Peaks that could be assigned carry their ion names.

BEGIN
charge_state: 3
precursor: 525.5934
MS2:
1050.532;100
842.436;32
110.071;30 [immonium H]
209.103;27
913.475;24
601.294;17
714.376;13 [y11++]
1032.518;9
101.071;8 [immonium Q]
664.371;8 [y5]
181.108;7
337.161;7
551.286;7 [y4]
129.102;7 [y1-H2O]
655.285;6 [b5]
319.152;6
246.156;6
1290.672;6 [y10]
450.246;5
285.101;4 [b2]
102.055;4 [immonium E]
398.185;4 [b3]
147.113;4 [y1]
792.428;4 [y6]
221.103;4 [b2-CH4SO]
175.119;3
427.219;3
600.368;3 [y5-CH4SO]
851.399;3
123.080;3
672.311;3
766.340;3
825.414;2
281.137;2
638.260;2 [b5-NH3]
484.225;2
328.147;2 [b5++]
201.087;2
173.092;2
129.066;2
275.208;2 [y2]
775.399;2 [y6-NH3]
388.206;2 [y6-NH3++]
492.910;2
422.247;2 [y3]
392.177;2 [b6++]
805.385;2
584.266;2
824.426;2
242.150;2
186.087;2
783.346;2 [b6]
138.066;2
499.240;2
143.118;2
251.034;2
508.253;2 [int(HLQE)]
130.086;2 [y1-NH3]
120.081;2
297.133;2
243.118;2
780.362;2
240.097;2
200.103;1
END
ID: M(ox)HLQEQQLEM(ox)KK
Chance of being right: 0.99
Modifications: oxidation on M1 and oxidation on M10
Error: -0.6 ppm
Explained intensity: 31%
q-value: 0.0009
Protein: Protein CROWDED NUCLEI 1-like (LOC107772087, A0A1S3Y4G8)
Precursor neutral mass: 1573.758 Da
Order taken from the database: Q4-E5

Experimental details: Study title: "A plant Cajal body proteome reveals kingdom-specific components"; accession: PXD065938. Sample source (organism): Nicotiana benthamiana. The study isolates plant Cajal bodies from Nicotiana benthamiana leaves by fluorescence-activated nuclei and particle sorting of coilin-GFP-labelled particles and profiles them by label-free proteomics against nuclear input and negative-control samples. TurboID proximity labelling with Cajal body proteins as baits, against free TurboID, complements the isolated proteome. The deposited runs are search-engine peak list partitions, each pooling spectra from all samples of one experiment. Sample conditions: material: leaf nuclear fractions and isolated Cajal bodies; extract: fluorescence-activated sorted nuclei and particles, crosslink reversed; method: label-free, Orbitrap Exploris 480, top20 HCD; pooled peak list. Protein cleavage by trypsin. Fragment m/z values are singly charged equivalents where a charge could be assigned, and as recorded otherwise.